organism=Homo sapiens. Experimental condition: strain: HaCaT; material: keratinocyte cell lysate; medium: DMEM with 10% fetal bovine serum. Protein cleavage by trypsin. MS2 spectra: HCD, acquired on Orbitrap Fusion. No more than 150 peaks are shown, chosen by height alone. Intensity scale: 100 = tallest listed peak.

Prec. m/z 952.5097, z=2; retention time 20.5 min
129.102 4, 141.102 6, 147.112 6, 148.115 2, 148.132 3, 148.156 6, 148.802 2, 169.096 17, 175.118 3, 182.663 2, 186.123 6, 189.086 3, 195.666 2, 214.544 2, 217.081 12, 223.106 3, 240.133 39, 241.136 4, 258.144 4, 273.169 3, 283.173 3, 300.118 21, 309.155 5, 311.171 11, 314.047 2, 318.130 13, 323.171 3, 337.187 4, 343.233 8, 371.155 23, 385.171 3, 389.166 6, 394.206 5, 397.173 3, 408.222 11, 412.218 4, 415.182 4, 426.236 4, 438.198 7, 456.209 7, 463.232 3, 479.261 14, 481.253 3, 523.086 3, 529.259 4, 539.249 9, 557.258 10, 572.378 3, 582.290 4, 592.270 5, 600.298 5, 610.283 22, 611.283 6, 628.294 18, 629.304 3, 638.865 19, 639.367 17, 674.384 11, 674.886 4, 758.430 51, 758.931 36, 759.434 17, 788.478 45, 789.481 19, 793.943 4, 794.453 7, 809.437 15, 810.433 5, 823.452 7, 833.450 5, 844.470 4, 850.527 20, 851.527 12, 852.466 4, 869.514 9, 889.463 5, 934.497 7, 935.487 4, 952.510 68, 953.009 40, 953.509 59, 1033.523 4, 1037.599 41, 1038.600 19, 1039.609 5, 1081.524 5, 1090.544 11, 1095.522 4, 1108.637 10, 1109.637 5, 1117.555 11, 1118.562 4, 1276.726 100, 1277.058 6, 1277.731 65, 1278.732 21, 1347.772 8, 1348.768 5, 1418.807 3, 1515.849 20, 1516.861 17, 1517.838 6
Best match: SETAPAAPAAPAPAEKTPVK
Probability: 0.99
Mods: none; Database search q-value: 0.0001; Protein's organism: Homo sapiens; Order taken from the database: S1-E2, P8-A9, P11-A12, P13-E15, K16-T17, P18-V19
Peaks accounted for:
1276.726 → y13
952.510 → precursor++
1277.731 → y13 M+1
953.509 → precursor++ M+2
758.430 → y16++
1037.599 → y10
953.009 → precursor++ M+1
240.133 → internal APA
758.931 → y16++ M+1
371.155 → b4-H2O
610.283 → b7-H2O
300.118 → b3-H2O
1278.732 → y13 M+2
1515.849 → y16
1038.600 → y10 M+1
638.865 → y13++
628.294 → b7
1516.861 → y16 M+1
759.434 → y16++ M+2
169.096 → internal AP
639.367 → y13++ M+1
479.261 → internal PAAPAA
318.130 → b3
217.081 → b2
408.222 → internal PAAPA
311.171 → internal APAA
674.384 → y14++
557.258 → b6
1108.637 → y11
539.249 → b6-H2O
869.514 → y8
1347.772 → y14
343.233 → y3
141.102 → internal AP-CO
147.112 → y1
611.283 → b7-H2O M+1
389.166 → b4
600.298 → a7
1109.637 → y11 M+1
1039.609 → y10 M+2
1348.768 → y14 M+1
844.470 → y18++
529.259 → a6
793.943 → y17++
258.144 → internal EK
426.236 → internal PAEK
129.102 → y1-H2O
674.886 → y14++ M+1
241.136 → internal APA M+1
337.187 → internal PAAP
1418.807 → y15
572.378 → y5
189.086 → a2